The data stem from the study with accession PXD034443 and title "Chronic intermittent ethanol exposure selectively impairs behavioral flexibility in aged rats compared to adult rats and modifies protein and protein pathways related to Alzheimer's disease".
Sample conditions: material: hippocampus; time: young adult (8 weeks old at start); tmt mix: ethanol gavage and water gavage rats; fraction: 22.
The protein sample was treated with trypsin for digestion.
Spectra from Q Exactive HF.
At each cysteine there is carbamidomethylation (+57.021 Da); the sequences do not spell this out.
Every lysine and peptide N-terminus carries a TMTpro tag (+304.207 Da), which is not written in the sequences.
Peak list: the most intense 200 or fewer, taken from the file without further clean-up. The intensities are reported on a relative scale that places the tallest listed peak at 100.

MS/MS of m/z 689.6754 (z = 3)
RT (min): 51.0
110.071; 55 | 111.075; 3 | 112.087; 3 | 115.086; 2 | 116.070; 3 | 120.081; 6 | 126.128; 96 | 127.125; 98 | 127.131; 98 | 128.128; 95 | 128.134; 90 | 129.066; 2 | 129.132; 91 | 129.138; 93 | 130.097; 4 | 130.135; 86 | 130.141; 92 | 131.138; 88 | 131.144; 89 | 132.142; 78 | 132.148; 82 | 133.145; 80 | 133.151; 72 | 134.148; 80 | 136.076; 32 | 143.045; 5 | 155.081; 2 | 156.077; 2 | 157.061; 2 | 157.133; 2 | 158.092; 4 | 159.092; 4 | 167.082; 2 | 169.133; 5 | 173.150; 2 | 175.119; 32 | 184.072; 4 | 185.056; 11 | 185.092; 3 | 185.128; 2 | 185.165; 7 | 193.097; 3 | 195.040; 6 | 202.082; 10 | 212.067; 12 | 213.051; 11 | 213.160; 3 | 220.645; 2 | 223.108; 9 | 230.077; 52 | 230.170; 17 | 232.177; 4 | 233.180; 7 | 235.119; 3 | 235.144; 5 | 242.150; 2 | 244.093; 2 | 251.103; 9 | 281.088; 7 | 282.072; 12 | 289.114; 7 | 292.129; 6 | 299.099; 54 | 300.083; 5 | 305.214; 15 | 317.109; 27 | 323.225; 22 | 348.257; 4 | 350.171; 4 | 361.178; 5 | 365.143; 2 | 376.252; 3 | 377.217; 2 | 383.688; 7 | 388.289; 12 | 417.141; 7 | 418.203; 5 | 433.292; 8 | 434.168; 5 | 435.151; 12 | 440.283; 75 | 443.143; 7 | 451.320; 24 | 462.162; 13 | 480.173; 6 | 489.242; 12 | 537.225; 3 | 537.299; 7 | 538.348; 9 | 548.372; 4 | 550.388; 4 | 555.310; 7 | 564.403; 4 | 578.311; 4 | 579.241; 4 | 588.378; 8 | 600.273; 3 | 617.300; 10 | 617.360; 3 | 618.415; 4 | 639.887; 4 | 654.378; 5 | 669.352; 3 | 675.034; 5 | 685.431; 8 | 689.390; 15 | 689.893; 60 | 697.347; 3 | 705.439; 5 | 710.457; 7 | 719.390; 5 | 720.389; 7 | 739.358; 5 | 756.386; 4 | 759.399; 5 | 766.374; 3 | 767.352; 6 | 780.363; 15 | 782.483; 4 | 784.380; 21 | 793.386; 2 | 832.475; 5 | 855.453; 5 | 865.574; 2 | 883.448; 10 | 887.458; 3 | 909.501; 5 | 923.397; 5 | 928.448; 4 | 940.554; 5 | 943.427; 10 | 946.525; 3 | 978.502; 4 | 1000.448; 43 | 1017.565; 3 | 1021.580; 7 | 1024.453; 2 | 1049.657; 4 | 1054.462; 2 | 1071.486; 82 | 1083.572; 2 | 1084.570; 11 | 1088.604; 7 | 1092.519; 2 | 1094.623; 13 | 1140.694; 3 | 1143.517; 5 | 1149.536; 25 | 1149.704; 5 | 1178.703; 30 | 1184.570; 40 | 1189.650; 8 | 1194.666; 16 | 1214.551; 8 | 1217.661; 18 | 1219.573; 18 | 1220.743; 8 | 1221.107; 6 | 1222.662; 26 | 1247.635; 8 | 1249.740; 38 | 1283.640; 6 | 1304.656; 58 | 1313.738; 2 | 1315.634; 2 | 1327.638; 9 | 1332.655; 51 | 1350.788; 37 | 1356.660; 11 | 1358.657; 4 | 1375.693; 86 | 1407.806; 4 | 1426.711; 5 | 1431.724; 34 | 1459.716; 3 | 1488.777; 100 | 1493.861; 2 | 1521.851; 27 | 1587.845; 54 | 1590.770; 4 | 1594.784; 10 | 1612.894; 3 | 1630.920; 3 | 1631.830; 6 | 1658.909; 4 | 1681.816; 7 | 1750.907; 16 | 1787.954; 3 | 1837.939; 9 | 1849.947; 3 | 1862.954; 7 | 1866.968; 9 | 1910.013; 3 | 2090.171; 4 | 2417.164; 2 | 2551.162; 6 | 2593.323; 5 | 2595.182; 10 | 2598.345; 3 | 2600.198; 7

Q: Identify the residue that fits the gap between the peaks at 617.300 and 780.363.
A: Spacing 163.063 -> tyrosine (Y), residue mass 163.063.

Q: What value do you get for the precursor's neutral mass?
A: From (m/z − 1.00728) × 3 we get 2066.004 Da.

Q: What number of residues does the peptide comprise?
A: A total of 15 residues.

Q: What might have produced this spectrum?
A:
  DNSYVIAGYYQANER | almost certain, 99%

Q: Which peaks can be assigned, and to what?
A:
112.087	R-NH3 immonium
126.128	reporter
127.125	reporter
127.131	reporter
128.128	reporter
128.134	reporter
129.132	reporter
129.138	reporter
130.135	reporter
130.141	reporter
131.138	reporter
131.144	reporter
132.142	reporter
132.148	reporter
133.145	reporter
133.151	reporter
134.148	reporter
136.076	Y immonium
158.092	y_1-NH3
175.119	y_1
305.214	tag ion
418.203	y_3
489.242	y_4
600.273	y_5-NH3
617.300	y_5
756.386	a_4
766.374	b_4-H2O
767.352	b_4-NH3
780.363	y_6
784.380	b_4
855.453	a_5
883.448	b_5
943.427	y_7
1000.448	y_8
1054.462	y_9-NH3
1071.486	y_9
1184.570	y_10
1283.640	y_11

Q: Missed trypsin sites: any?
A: No, none.

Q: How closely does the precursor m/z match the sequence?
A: The calculated value is m/z 689.6749, and the resulting error is +0.7 ppm.

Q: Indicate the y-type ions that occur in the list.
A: y1, y3, y4, y5, y6, y7, y8, y9, y10 and y11.

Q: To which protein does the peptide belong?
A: ER membrane protein complex subunit 8 (Emc8, Q5FVL2), residues 81 to 95.